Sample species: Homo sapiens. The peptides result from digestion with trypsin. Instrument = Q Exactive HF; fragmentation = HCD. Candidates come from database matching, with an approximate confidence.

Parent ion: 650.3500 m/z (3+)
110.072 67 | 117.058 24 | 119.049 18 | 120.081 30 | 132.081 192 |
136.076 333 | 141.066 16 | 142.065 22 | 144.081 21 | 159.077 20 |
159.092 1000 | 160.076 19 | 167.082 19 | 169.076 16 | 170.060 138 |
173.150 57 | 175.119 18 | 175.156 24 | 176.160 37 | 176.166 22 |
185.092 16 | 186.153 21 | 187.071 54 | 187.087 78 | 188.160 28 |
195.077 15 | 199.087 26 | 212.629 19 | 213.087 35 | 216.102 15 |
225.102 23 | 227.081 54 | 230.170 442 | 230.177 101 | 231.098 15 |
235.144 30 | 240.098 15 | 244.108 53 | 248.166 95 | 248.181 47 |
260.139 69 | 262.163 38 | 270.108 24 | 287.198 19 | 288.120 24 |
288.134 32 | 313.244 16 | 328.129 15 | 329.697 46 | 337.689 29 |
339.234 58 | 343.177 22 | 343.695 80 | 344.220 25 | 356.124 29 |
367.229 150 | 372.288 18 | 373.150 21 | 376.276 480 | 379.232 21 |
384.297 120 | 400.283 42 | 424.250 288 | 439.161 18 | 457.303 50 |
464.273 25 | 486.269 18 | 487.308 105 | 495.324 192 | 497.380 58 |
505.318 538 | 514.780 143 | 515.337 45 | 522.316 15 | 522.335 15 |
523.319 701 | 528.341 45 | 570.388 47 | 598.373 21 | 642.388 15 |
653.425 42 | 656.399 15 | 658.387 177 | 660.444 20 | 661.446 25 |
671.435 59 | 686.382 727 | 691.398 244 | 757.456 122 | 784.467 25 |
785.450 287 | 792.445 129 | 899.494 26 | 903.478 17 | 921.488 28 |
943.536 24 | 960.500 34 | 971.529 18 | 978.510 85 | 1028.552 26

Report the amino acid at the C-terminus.
K, that is, lysine.

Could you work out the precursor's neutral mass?
1948.028 Da. Working: subtract the proton mass 1.00728 from the m/z, then multiply by 3.

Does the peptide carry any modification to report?
Reportable modification: yes; a TMT 6/10/11-plex tag on the N-terminus and a TMT 6/10/11-plex tag on K12.

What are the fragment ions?
110.072 -> imm H; 136.076 -> imm Y; 159.077 -> internal-GE-CO; 159.092 -> imm W; 187.071 -> internal-GE; 212.629 -> b2++; 213.087 -> internal-ET-H2O; 230.170 -> tag ion; 231.098 -> internal-ET; 244.108 -> internal-WG; 260.139 -> internal-TW-CO; 262.163 -> b3++; 270.108 -> internal-GET-H2O; 288.120 -> internal-GET; 288.134 -> internal-TW; 337.689 -> y3-NH3++; 339.234 -> a1; 343.177 -> internal-VWG; 343.695 -> b4++; 367.229 -> b1; 373.150 -> internal-WGE; 376.276 -> y1; 424.250 -> b2; 486.269 -> b6++; 487.308 -> y2-H2O; 495.324 -> a3; 505.318 -> y2; 514.780 -> b7++; 523.319 -> b3; 658.387 -> a4; 686.382 -> b4; 691.398 -> y3; 757.456 -> a5; 785.450 -> b5; 792.445 -> y4; 903.478 -> y5-H2O; 921.488 -> y5; 943.536 -> a6; 960.500 -> y6-H2O; 971.529 -> b6; 978.510 -> y6; 1028.552 -> b7

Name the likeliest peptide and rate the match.
[TMT6plex]-HGVYVWGETWEK[TMT6plex]
ID confidence: very strong, 99%
Alternatives: none

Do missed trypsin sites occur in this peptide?
No.

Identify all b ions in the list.
b1, b2, b3, b4, b5, b6 and b7.